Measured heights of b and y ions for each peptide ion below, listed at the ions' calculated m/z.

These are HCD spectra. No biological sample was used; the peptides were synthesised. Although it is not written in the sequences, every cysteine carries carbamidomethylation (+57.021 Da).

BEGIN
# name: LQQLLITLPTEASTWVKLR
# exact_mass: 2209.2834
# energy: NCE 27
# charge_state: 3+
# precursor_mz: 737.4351
  Ion m/z Rel. Int.     label
-----------------------------
  175.119         4        y1
  242.150        79        b2
  288.203         3        y2
  370.208        46        b3
  416.298         5        y3
  483.293        22        b4
  515.366         4        y4
  595.830         2   y10(2+)
  596.377        18        b5
  644.356       100   y11(2+)
  700.898        33   y12(2+)
  709.461         5        b6
  751.422        60   y13(2+)
  802.493         4        y6
  807.964        73   y14(2+)
  810.508         3        b7
  864.506        59   y15(2+)
  889.525         9        y7
  921.048        32   y16(2+)
  923.592         2        b8
  960.562        10        y8
  985.078        53   y17(2+)
 1089.605         5        y9
 1190.653         6       y10
 1287.706        80       y11
 1400.790         7       y12
 1501.837        12       y13
 1614.921         3       y14
 1728.005         1       y15
END

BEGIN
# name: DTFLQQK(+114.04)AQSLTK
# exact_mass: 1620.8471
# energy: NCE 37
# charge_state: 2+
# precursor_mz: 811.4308
  Ion m/z Rel. Int.     label
-----------------------------
  147.113        42        y1
  217.082        61        b2
  248.160        82        y2
  361.245        22        y3
  364.150        82        b3
  448.277        73        y4
  477.234        27        b4
  573.317         3    y9(2+)
  576.335        47        y5
  605.293         9        b5
  629.859         4   y10(2+)
  647.372       100        y6
  733.352         7        b6
  889.510        70        y7
  975.489         3        b7
 1017.569        47        y8
 1145.627        43        y9
 1258.711        23       y10
 1405.780         3       y11
END

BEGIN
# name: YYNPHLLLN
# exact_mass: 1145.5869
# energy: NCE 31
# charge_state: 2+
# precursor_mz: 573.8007
  Ion m/z Rel. Int.     label
-----------------------------
  133.061       100        y1
  246.145        25        y2
  327.134        93        b2
  338.148        10    b5(2+)
  394.690        37    b6(2+)
  441.177        25        b3
  609.372        84        y5
  675.289        49        b5
  706.425        63        y6
  788.373        82        b6
  820.468        38        y7
  901.457        99        b7
  983.531        29        y8
 1014.541        19        b8
END

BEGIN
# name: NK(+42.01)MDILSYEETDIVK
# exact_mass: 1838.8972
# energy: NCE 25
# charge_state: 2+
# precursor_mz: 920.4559
  Ion m/z Rel. Int.     label
-----------------------------
  147.113         5        y1
  246.181         7        y2
  285.156       100        b2
  359.265         2        y3
  416.196        25        b3
  474.292         5        y4
  531.223        33        b4
  575.340         5        y5
  644.307        35        b5
  704.383         9        y6
  757.391        19        b6
  833.425        17        y7
  844.423         7        b7
  863.434         7   y14(2+)
  996.488        26        y8
 1083.520        89        y9
 1136.529         3        b9
 1196.604        80       y10
 1309.689        21       y11
 1424.716        50       y12
 1481.646         2       b12
 1555.756        67       y13
 1594.730         2       b13
 1693.799         1       b14
END

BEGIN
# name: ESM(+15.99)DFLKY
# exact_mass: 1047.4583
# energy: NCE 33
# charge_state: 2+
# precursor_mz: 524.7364
  Ion m/z Rel. Int.     label
-----------------------------
  182.081       100        y1
  217.082        43        b2
  310.176        70        y2
  364.117         7        b3
  416.699         6    y6(2+)
  423.260        17        y3
  479.144        29        b4
  570.329        13        y4
  626.213        13        b5
  685.356        20        y5
  832.391        47        y6
END

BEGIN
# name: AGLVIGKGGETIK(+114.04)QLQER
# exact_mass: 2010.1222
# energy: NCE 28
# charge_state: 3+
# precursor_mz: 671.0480
  Ion m/z Rel. Int.     label
-----------------------------
  129.066         3        b2
  175.119        11        y1
  242.150        42        b3
  304.162        11        y2
  341.218        29        b4
  432.220        19        y3
  454.302         7        b5
  458.254        20    y6(2+)
  514.796         8    y7(2+)
  545.304        24        y4
  669.891         5   b13(2+)
  673.363        44        y5
  686.863         6   y11(2+)
  750.910        14   y12(2+)
  779.421        75   y13(2+)
  790.462         5   b15(2+)
  835.963       100   y14(2+)
  882.504         8       b10
  885.497        42   y15(2+)
  915.501        35        y6
  970.550         6   y17(2+)
  983.552        11       b11
 1028.585         5        y7
 1096.636        13       b12
 1129.632         6        y8
 1372.718         4       y11
END

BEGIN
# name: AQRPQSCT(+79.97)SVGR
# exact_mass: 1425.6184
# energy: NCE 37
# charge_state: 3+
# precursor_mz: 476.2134
  Ion m/z Rel. Int.     label
-----------------------------
  175.119        26        y1
  178.606         6    b3(2+)
  200.103        28        b2
  232.140        47        y2
  291.161        13    b5(2+)
  331.209        48        y3
  334.677        15    b6(2+)
  356.204        54        b3
  418.241       100        y4
  453.257         8        b4
  581.315        60        b5
  668.347        34        b6
END

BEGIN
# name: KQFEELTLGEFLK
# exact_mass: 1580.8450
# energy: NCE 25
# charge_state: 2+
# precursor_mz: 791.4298
  Ion m/z Rel. Int.     label
-----------------------------
  147.113        32        y1
  257.161        26        b2
  260.197        27        y2
  404.229        18        b3
  407.265        29        y3
  523.779         3    b9(2+)
  533.272        15        b4
  536.308        10        y4
  588.301        12   b10(2+)
  593.329        44        y5
  661.835         9   b11(2+)
  662.314        15        b5
  706.413        27        y6
  718.377        53   b12(2+)
  727.382        32   y12(2+)
  775.398        24        b6
  807.461        49        y7
  876.446        12        b7
  920.545        32        y8
  989.530        19        b8
 1046.552         6        b9
 1049.588        31        y9
 1175.594        25       b10
 1178.630        31       y10
 1322.663        20       b11
 1325.699       100       y11
 1435.747        23       b12
 1453.757        42       y12
END

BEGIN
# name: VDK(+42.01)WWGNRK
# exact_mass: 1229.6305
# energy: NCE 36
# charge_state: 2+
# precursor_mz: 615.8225
  Ion m/z Rel. Int.     label
-----------------------------
  147.113         8        y1
  215.103         6        b2
  303.214         4        y2
  385.208        55        b3
  417.257         5        y3
  423.722         2    y6(2+)
  474.278        55        y4
  508.775        16    y7(2+)
  566.288        14    y8(2+)
  571.287         9        b4
  660.358       100        y5
  846.437        75        y6
 1016.542        16        y7
 1131.569        15        y8
END

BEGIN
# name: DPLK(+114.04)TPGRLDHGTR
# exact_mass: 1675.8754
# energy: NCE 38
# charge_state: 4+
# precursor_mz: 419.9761
  Ion m/z Rel. Int.     label
-----------------------------
  175.119        17        y1
  213.087        11        b2
  235.627         6    y4(2+)
  276.167         5        y2
  326.171         3        b3
  333.188        25        y3
  336.849        10    y9(3+)
  349.683         1    y6(2+)
  370.532         2   y10(3+)
  427.733         1    y7(2+)
  456.244        12    y8(2+)
  470.247        73        y4
  504.770       100    y9(2+)
  521.290         2   y13(3+)
  555.294        43   y10(2+)
  585.274         4        y5
  676.363        13   y11(2+)
  698.358         5        y6
  732.905         3   y12(2+)
END

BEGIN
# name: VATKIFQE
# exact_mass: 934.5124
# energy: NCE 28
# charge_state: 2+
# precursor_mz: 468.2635
  Ion m/z Rel. Int.     label
-----------------------------
  148.060        36        y1
  171.113        59        b2
  272.160         4        b3
  276.119         9        y2
  383.211         1    y6(2+)
  400.255         4        b4
  423.187        14        y3
  513.340        10        b5
  536.271         5        y4
  660.408        14        b6
  664.366        12        y5
  765.414       100        y6
  788.466        10        b7
  836.451        65        y7
END